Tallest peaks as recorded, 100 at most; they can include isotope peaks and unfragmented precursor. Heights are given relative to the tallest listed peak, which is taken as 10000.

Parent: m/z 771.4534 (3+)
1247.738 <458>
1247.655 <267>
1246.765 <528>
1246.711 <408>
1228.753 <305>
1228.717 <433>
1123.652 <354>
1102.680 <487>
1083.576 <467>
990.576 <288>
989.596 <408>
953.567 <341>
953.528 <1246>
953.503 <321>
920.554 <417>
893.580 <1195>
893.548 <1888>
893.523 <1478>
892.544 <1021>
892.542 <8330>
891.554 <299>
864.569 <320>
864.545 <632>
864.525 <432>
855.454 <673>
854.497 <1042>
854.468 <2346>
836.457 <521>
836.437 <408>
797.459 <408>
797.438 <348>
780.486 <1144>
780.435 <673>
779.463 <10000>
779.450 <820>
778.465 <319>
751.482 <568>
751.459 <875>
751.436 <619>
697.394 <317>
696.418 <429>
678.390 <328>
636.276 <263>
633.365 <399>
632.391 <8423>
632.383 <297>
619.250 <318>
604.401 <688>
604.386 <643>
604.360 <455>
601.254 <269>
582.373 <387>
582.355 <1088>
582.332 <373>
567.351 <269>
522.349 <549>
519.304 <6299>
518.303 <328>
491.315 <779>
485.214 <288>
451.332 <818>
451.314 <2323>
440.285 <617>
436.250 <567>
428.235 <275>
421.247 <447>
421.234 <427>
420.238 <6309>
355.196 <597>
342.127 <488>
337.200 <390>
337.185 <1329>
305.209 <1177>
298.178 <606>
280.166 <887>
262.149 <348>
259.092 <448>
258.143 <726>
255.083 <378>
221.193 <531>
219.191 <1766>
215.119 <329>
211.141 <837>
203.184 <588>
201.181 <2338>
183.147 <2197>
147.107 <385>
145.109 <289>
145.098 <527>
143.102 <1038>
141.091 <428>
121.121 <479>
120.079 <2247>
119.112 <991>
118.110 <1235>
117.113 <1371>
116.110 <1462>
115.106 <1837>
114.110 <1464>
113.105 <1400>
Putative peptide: [iTRAQ8plex]-DVIFLPISGLVGTNMK[iTRAQ8plex]
Estimated confidence: very high, 99%
Mods: an iTRAQ 8-plex tag on the N-terminus and an iTRAQ 8-plex tag on K16
Molecular formula: C92[13C]14H178N24[15N]2O28S
Monoisotopic mass: 2311.3435 Da
Backbone bonds with an ion: 14 of 15
Precursor neutral mass: 2311.338 Da
Marked peaks:
* 113.11 = reporter ion
* 114.11 = reporter ion
* 115.11 = reporter ion
* 116.11 = reporter ion
* 117.11 = reporter ion
* 118.11 = reporter ion
* 119.11 = reporter ion
* 121.12 = reporter ion
* 183.15 = internal-LP-CO
* 211.14 = internal-LP
* 258.14 = internal-ISG
* 280.17 = internal-PIS-H2O
* 298.18 = internal-PIS
* 305.21 = cleaved tag
* 355.20 = internal-PISG
* 420.24 = b1
* 451.31 = y1
* 491.32 = a2
* 519.30 = b2
* 567.35 = internal-PISGLV
* 582.36 = y2
* 604.40 = a3
* 632.39 = b3
* 678.39 = y3-H2O
* 751.46 = a4
* 779.45 = y4-H2O
* 779.46 = b4
* 780.44 = y4-NH3
* 797.46 = y4
* 836.46 = y5-H2O
* 854.47 = y5
* 864.55 = a5
* 892.54 = b5
* 953.53 = y6
* 989.60 = b6
* 1102.68 = b7
* 1123.65 = y8
* 1228.72 = b9-H2O
* 1246.71 = b9

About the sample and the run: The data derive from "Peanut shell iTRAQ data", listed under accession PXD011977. Taxon: Arachis hypogaea. Protein digestion was performed with trypsin. Data acquired on TripleTOF 5600.